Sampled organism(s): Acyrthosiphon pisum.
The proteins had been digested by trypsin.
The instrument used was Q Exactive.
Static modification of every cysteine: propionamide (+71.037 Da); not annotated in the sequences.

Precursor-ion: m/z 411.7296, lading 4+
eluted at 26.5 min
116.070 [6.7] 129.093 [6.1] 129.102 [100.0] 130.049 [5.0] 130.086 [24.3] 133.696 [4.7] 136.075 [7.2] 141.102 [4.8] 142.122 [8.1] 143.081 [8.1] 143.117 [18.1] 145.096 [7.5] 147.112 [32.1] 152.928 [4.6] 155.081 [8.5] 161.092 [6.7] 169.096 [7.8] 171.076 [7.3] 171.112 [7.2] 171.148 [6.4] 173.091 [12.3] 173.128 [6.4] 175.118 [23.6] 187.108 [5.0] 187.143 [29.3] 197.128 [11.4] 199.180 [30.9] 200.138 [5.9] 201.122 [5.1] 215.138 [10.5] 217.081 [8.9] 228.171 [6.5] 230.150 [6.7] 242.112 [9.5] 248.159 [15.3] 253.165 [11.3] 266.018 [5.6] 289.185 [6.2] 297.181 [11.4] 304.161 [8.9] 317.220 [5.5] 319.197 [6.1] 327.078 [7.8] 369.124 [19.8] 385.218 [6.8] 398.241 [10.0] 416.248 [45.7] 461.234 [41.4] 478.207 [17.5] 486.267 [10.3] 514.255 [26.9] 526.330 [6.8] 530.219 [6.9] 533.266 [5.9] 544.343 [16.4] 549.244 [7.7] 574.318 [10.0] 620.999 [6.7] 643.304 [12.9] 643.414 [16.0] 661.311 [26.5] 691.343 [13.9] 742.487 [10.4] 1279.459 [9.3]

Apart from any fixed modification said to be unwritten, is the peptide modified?
No reportable modification.

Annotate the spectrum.
y_2-NH3^2 116.070, y_1-H2O 129.102, y_1-NH3 130.086, y_1 147.112, y_2-H2O 230.150, y_2 248.159, b_2-NH3 253.165, y_3 319.197, b_3 385.218, y_4-H2O 398.241, y_4 416.248, a_4 486.267, b_4 514.255, y_5-H2O 526.330, int RDEE 530.219, y_5 544.343, b_5 643.304, y_6 643.414, y_7 742.487

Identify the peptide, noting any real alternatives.
IRDEESTAVVKPATK
Match probability: 99%

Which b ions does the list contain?
b3, b4 and b5.

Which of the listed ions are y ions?
y1, y2, y3, y4, y5, y6 and y7.